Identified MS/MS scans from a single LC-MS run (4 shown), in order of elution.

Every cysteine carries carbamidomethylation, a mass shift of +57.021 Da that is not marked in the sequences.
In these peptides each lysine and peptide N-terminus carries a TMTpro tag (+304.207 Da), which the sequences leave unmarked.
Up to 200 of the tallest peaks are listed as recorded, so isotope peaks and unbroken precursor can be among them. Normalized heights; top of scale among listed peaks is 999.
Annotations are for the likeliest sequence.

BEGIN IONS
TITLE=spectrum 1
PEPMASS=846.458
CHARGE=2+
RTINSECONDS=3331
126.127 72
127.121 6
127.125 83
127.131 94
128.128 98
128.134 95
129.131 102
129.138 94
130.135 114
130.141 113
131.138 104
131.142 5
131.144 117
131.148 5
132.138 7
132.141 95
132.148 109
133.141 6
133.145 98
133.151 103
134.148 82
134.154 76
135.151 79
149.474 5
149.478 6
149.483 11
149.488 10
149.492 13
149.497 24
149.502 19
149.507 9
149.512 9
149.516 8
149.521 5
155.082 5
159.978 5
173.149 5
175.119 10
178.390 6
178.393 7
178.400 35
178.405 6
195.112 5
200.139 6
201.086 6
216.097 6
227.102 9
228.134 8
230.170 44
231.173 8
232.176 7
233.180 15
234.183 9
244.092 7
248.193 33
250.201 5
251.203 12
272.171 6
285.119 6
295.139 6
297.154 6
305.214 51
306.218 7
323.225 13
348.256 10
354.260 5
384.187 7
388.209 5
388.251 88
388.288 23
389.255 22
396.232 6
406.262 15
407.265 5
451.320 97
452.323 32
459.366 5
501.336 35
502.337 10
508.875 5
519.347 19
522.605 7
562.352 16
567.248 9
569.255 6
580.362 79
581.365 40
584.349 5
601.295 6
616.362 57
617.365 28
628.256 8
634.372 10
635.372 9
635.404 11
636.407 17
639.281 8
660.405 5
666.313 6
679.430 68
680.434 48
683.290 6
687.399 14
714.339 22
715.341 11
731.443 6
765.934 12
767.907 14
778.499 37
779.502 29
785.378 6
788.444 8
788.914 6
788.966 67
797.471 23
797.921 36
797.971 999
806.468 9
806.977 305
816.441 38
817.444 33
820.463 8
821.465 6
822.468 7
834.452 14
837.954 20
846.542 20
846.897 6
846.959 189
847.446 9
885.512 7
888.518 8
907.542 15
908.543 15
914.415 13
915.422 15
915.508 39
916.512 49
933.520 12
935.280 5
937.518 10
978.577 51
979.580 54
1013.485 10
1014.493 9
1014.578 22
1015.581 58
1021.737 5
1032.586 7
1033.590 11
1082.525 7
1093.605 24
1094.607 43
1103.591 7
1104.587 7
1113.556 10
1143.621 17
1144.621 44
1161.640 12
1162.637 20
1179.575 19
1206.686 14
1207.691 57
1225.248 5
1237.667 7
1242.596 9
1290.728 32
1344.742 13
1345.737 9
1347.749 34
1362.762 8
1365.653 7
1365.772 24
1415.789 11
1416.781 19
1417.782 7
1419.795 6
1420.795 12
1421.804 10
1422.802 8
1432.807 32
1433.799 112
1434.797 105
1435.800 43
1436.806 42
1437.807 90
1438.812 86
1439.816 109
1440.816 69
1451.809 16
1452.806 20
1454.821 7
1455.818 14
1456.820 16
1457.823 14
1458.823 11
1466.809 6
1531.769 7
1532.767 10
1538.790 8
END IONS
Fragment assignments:
  126.127 reporter
  127.121 reporter
  127.125 reporter
  127.131 reporter
  128.128 reporter
  128.134 reporter
  129.131 reporter
  129.138 reporter
  130.135 reporter
  130.141 reporter
  131.138 reporter
  131.142 reporter
  131.144 reporter
  131.148 reporter
  132.138 reporter
  132.141 reporter
  132.148 reporter
  133.141 reporter
  133.145 reporter
  133.151 reporter
  134.148 reporter
  134.154 reporter
  135.151 reporter
  305.214 whole tag
  306.218 whole tag M+1
  451.320 y1
  452.323 y1 M+1
  501.336 b2-H3PO4
  502.337 b2-H3PO4 M+1
  562.352 y2-H2O
  580.362 y2
  581.365 y2 M+1
  616.362 b3-H3PO4
  617.365 b3-H3PO4 M+1
  679.430 y3
  680.434 y3 M+1
  687.399 b4-H3PO4
  714.339 b3
  715.341 b3 M+1
  778.499 y4
  779.502 y4 M+1
  785.378 b4
  797.471 p-H3PO4++
  816.441 b5-H3PO4
  817.444 b5-H3PO4 M+1
  907.542 y5
  908.543 y5 M+1
  914.415 b5
  915.508 b6-H3PO4
  978.577 y6
  979.580 y6 M+1
  1013.485 b6
  1014.493 b6 M+1
  1014.578 b7-H3PO4
  1093.605 y7
  1143.621 b8-H3PO4
  1206.686 y8
Interpretation: T(ph)LDAEVVEK, firm

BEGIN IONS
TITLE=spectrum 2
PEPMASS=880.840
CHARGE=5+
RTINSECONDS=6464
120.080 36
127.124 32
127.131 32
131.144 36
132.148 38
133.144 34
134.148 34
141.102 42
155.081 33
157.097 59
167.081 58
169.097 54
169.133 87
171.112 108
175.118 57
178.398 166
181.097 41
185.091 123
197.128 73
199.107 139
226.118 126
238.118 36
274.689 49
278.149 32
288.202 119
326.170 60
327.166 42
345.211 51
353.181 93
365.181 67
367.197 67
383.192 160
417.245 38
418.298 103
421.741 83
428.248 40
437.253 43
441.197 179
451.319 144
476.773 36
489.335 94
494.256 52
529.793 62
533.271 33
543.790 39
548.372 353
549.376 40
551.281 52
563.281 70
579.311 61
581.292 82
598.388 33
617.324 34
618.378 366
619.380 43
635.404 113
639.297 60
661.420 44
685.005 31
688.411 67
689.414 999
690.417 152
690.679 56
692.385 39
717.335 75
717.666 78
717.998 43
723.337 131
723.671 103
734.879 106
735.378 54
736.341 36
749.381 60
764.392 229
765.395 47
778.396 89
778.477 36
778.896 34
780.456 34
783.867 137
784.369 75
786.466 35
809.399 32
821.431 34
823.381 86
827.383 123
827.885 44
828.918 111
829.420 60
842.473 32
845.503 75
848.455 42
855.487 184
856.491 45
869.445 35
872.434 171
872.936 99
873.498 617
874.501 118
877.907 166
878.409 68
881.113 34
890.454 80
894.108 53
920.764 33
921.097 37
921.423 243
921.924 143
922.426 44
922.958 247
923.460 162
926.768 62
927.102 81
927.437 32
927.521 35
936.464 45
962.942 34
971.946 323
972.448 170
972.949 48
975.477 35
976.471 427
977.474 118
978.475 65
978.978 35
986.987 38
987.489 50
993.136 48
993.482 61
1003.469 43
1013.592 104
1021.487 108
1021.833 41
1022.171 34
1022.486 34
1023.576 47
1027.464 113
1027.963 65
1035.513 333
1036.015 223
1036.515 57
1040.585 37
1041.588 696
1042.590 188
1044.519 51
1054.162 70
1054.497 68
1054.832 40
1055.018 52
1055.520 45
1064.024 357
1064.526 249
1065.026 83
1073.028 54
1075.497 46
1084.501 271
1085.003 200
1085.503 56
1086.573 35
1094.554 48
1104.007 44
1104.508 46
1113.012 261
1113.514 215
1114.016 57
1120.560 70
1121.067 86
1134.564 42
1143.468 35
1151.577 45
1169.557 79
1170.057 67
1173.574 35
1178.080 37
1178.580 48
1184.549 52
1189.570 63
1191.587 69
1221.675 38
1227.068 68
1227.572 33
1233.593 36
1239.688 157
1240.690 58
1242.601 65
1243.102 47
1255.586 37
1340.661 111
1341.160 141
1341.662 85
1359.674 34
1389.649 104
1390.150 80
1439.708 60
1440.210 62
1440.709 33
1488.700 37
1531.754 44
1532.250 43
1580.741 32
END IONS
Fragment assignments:
  120.080 imm F
  127.124 reporter
  127.131 reporter
  131.144 reporter
  132.148 reporter
  133.144 reporter
  134.148 reporter
  141.102 int. AP-CO
  155.081 int. GP
  157.097 int. PS-CO
  167.081 int. PS-H2O
  169.097 int. AP
  169.133 int. PV-CO
  171.112 int. LG
  175.118 y1
  181.097 int. PT-H2O
  185.091 int. PS
  197.128 int. PV
  199.107 int. PT
  226.118 int. PQ
  288.202 y2
  326.170 int. PVE
  327.166 int. PQT
  353.181 int. APSP
  367.197 int. PAPT
  383.192 int. PTPS
  417.245 y3
  418.298 b1
  441.197 int. PVED
  489.335 b2
  551.281 int. PSPAPT
  579.311 int. PSPTPV
  581.292 int. PTPSPT
  617.324 y5
  618.378 b3
  619.380 b3 M+1
  639.297 int. PTPVED
  661.420 a4
  689.414 b4
  690.417 b4 M+1
  723.337 y19+++
  723.671 y19+++ M+1
  734.879 y13-H3PO4++
  735.378 y13-H3PO4++ M+1
  764.392 y6
  765.395 y6 M+1
  778.396 y14-H3PO4++
  778.896 y14-H3PO4++ M+1
  783.867 y13++
  784.369 y13++ M+1
  786.466 b5
  827.383 y14++
  827.885 y14++ M+1
  828.918 y15-H3PO4++
  829.420 y15-H3PO4++ M+1
  845.503 a6
  855.487 b6-H2O
  856.491 b6-H2O M+1
  872.434 y16-H3PO4++
  872.936 y16-H3PO4++ M+1
  873.498 b6
  874.501 b6 M+1
  877.907 y15++
  878.409 y15++ M+1
  921.423 y16++
  921.924 y16++ M+1
  922.426 y16++ M+2
  922.958 y17-H3PO4++
  923.460 y17-H3PO4++ M+1
  926.768 y25+++
  927.102 y25+++ M+1
  927.437 y25+++ M+2
  962.942 y17-H2O++
  971.946 y17++
  972.448 y17++ M+1
  972.949 y17++ M+2
  976.471 y8
  977.474 y8 M+1
  978.475 y8 M+2
  986.987 y18-H3PO4++
  987.489 y18-H3PO4++ M+1
  1013.592 a8
  1023.576 b8-H2O
  1027.464 y18-NH3++
  1027.963 y18-NH3++ M+1
  1035.513 y19-H3PO4++
  1036.015 y19-H3PO4++ M+1
  1036.515 y19-H3PO4++ M+2
  1041.588 b8
  1042.590 b8 M+1
  1054.162 y29+++
  1054.497 y29+++ M+1
  1054.832 y29+++ M+2
  1064.024 y20-H3PO4++
  1064.526 y20-H3PO4++ M+1
  1065.026 y20-H3PO4++ M+2
  1075.497 y19-H2O++
  1084.501 y19++
  1085.003 y19++ M+1
  1085.503 y19++ M+2
  1104.007 y20-H2O++
  1104.508 y20-H2O++ M+1
  1113.012 y20++
  1113.514 y20++ M+1
  1114.016 y20++ M+2
  1120.560 y21-H3PO4++
  1121.067 y21-H3PO4++ M+1
  1143.468 y9
  1169.557 y21++
  1170.057 y21++ M+1
  1178.080 y22-H3PO4++
  1178.580 y22-H3PO4++ M+1
  1221.675 b10-H2O
  1227.068 y22++
  1227.572 y22++ M+1
  1239.688 b10
  1240.690 b10 M+1
  1242.601 y23-H3PO4++
  1243.102 y23-H3PO4++ M+1
  1340.661 y25-H3PO4++
  1341.160 y25-H3PO4++ M+1
  1341.662 y25-H3PO4++ M+2
  1389.649 y25++
  1390.150 y25++ M+1
  1439.708 y27-H3PO4++
  1440.210 y27-H3PO4++ M+1
  1440.709 y27-H3PO4++ M+2
  1488.700 y27++
  1531.754 y29-H3PO4++
  1532.250 y29-H3PO4++ M+1
  1580.741 y29++
Interpretation: LAEAPSPAPTPSPTPVEDLGPQTSTSPGRLS(ph)PDFAEELR isolated at M+1, firm

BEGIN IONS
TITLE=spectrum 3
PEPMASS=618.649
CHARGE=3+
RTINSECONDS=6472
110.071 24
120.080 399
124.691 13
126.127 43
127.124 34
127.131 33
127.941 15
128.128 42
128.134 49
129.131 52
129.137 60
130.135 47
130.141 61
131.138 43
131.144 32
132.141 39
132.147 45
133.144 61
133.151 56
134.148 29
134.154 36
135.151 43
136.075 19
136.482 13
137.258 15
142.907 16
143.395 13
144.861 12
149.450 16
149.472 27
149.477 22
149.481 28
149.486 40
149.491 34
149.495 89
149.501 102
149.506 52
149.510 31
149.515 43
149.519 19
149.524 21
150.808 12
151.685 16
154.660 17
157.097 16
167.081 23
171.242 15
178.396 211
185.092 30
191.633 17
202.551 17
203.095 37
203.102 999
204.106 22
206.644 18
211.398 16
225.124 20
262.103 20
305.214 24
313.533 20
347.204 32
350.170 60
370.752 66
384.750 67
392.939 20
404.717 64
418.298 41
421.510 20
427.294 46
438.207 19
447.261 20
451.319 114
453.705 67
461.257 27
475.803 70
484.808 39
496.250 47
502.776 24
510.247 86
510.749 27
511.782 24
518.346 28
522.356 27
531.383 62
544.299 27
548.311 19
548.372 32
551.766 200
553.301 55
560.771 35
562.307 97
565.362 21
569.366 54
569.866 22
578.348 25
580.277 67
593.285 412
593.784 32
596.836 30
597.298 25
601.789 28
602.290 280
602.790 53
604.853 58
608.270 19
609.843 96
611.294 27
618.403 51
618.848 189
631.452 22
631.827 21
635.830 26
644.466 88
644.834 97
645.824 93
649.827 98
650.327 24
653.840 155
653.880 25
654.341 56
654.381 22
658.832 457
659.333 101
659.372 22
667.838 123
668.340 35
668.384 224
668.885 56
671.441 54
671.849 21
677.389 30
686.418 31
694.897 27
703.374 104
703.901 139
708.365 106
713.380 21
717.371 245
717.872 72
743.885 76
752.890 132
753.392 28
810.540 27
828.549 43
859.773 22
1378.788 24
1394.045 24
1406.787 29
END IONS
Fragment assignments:
  120.080 imm F
  126.127 reporter
  127.124 reporter
  127.131 reporter
  128.128 reporter
  128.134 reporter
  129.131 reporter
  129.137 reporter
  130.135 reporter
  130.141 reporter
  131.138 reporter
  131.144 reporter
  132.141 reporter
  132.147 reporter
  133.144 reporter
  133.151 reporter
  134.148 reporter
  134.154 reporter
  135.151 reporter
  136.075 imm Y
  185.092 y2-H2O
  203.102 y2
  204.106 y2 M+1
  305.214 whole tag
  347.204 b3-H3PO4++
  350.170 y3
  404.717 b4-H3PO4++
  453.705 b4++
  461.257 b5-H3PO4++
  510.247 b5++
  510.749 b5++ M+1
  511.782 b6-H3PO4++
  551.766 b6-H2O++
  560.771 b6++
  562.307 b7-H3PO4++
  602.290 b7-H2O++
  602.790 b7-H2O++ M+1
  611.294 b7++
  658.832 b8-H2O++
  659.333 b8-H2O++ M+1
  667.838 b8++
  668.340 b8++ M+1
  668.384 b9-H3PO4++
  668.885 b9-H3PO4++ M+1
  703.901 b10-H3PO4++
  708.365 b9-H2O++
  717.371 b9++
  717.872 b9++ M+1
  743.885 b10-H2O++
  752.890 b10++
  753.392 b10++ M+1
  1406.787 b10-H3PO4
Interpretation: RYS(ph)DLTTLVAFPS, firm

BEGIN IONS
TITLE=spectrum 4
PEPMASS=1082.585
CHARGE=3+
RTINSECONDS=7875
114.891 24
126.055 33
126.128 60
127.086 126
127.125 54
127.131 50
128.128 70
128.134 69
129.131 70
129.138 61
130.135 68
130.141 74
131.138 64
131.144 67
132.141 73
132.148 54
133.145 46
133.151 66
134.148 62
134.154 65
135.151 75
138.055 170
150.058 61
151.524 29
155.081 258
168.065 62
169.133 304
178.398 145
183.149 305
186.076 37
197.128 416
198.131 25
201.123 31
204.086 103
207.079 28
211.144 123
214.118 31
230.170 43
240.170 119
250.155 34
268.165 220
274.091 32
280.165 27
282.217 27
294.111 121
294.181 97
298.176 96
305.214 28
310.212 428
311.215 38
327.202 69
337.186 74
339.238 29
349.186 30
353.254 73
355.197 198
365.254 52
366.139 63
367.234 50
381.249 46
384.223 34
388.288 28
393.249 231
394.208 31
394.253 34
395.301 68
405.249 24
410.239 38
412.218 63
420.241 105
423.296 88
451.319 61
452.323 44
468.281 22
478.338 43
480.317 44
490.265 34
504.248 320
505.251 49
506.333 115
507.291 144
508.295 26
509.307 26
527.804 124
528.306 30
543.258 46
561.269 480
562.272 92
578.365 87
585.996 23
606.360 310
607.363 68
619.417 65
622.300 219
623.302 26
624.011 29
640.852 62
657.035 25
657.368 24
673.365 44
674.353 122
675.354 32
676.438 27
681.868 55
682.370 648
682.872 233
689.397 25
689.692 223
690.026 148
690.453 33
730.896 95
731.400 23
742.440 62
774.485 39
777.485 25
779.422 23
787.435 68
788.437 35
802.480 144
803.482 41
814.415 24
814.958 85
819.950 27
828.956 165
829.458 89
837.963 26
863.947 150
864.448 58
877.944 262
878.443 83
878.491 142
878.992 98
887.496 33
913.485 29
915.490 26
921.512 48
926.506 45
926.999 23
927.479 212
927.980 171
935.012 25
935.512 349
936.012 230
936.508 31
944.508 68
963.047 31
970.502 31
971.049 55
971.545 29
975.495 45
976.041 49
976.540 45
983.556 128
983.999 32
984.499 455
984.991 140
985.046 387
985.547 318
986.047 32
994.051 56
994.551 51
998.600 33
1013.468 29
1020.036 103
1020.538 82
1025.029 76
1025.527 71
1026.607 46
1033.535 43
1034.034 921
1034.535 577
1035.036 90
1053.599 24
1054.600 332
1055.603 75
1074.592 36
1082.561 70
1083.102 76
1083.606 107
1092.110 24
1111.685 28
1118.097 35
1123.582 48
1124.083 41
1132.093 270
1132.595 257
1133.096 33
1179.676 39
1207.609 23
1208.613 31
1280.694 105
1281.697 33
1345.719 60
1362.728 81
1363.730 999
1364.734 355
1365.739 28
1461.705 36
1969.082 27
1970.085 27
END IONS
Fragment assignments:
  126.128 reporter
  127.086 int. GP-CO
  127.125 reporter
  127.131 reporter
  128.128 reporter
  128.134 reporter
  129.131 reporter
  129.138 reporter
  130.135 reporter
  130.141 reporter
  131.138 reporter
  131.144 reporter
  132.141 reporter
  132.148 reporter
  133.145 reporter
  133.151 reporter
  134.148 reporter
  134.154 reporter
  135.151 reporter
  150.058 y1
  155.081 int. GP
  169.133 int. PV-CO
  183.149 int. PI-CO
  197.128 int. PV
  198.131 int. PV M+1
  201.123 int. IS
  207.079 y2
  211.144 int. PI
  214.118 int. VN
  268.165 int. IGP
  280.165 int. PIS-H2O
  294.111 y3
  294.181 int. PPV
  298.176 int. PIS
  305.214 whole tag
  310.212 int. PVL
  311.215 int. PVL M+1
  355.197 int. GPIS
  381.249 int. LIGP
  393.249 int. PPVV
  394.253 int. PPVV M+1
  410.239 int. PVVN
  420.241 b1
  423.296 int. PVLI
  480.317 int. PVLIG
  504.248 y5
  505.251 y5 M+1
  506.333 int. PVPVL
  507.291 int. PPVVN
  508.295 int. PPVVN M+1
  509.307 int. PVVNV
  527.804 b4++
  528.306 b4++ M+1
  543.258 y6-H2O
  561.269 y6
  562.272 y6 M+1
  606.360 int. PPVVNV
  607.363 int. PPVVNV M+1
  619.417 int. PVPVLI
  622.300 b3
  623.302 b3 M+1
  640.852 b6++
  674.353 y7
  675.354 y7 M+1
  682.370 b7-H3PO4++
  682.872 b7-H3PO4++ M+1
  730.896 b8-H3PO4++
  731.400 b8-H3PO4++ M+1
  779.422 b9-H3PO4++
  787.435 y8
  788.437 y8 M+1
  828.956 b10-H3PO4++
  829.458 b10-H3PO4++ M+1
  877.944 b10++
  878.443 b10++ M+1
  878.491 b11-H3PO4++
  878.992 b11-H3PO4++ M+1
  927.479 b11++
  927.980 b11++ M+1
  935.512 b12-H3PO4++
  936.012 b12-H3PO4++ M+1
  936.508 b12-H3PO4++ M+2
  975.495 b12-H2O++
  983.556 y10
  984.499 b12++
  985.046 b13-H3PO4++
  985.547 b13-H3PO4++ M+1
  986.047 b13-H3PO4++ M+2
  1025.029 b13-H2O++
  1025.527 b13-H2O++ M+1
  1026.607 a4
  1034.034 b13++
  1034.535 b13++ M+1
  1035.036 b13++ M+2
  1054.600 b4
  1055.603 b4 M+1
  1123.582 b15-NH3++
  1124.083 b15-NH3++ M+1
  1132.093 b15++
  1132.595 b15++ M+1
  1133.096 b15++ M+2
  1179.676 y12
  1280.694 b6
  1281.697 b6 M+1
  1363.730 b7-H3PO4
  1364.734 b7-H3PO4 M+1
  1365.739 b7-H3PO4 M+2
  1461.705 b7
  1969.082 b13-H3PO4
  1970.085 b13-H3PO4 M+1
Interpretation: DSDKPET(ph)PPVVNVPVPVLIGPISGM, firm

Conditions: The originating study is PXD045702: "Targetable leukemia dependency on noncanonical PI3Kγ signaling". The specimen is from Homo sapiens. The sample: extract: phosphopeptide enrichment (Fe-NTA). Protease for the digest: trypsin. Tandem mass spectra were obtained on Orbitrap Fusion Lumos by means of HCD fragmentation.